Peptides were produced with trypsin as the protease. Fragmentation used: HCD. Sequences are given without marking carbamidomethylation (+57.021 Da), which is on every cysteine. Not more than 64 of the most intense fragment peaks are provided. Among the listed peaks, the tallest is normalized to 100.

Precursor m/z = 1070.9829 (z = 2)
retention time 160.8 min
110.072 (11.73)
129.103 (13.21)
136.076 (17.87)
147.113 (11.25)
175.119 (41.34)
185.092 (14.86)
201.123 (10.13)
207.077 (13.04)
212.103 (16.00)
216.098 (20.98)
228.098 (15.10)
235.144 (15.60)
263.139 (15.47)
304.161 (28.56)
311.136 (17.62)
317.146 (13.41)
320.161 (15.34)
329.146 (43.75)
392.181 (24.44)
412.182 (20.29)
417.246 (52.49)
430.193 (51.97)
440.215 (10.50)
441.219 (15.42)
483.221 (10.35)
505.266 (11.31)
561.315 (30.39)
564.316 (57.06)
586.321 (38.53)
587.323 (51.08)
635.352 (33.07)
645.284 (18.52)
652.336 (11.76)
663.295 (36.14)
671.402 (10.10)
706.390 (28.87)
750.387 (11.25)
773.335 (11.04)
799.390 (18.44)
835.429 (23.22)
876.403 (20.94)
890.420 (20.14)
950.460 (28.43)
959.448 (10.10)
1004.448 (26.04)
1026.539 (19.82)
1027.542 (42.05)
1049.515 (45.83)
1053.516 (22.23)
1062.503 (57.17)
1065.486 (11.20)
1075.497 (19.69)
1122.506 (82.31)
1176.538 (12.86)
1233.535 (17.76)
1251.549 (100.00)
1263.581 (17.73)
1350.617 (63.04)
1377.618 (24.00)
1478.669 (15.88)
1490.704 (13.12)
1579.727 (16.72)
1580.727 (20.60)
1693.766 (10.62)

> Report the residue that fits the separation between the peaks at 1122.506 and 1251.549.
The separation is 129.043, consistent with glutamate (E) at residue mass 129.043.

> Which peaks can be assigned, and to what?
y1 = 175.119 | y2 = 304.161 | y3 = 417.246 | y4 = 564.316 | y5 = 635.352 | y6 = 706.390 | y7 = 835.429 | y8 = 950.460 | y9 = 1065.486 | y10 = 1122.506 | y11 = 1251.549 | y12 = 1350.617 | y13 = 1478.669 | y14 = 1579.727 | y15 = 1693.766 | b6 = 663.295 | b8 = 890.420 | y11-H2O = 1233.535 | b2-H2O = 228.098 | b3-H2O = 329.146 | b4-H2O = 430.193 | b6-H2O = 645.284 | b7-H2O = 773.335 | int. TN = 216.098 | int. TTN = 317.146 | y14 isotope = 1580.727

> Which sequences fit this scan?
1. [+43.0058]-TTTTNTQVEGDDEAAFLER [90%]

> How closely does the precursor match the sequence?
The expected m/z is 1070.9851, making the error -2.0 ppm.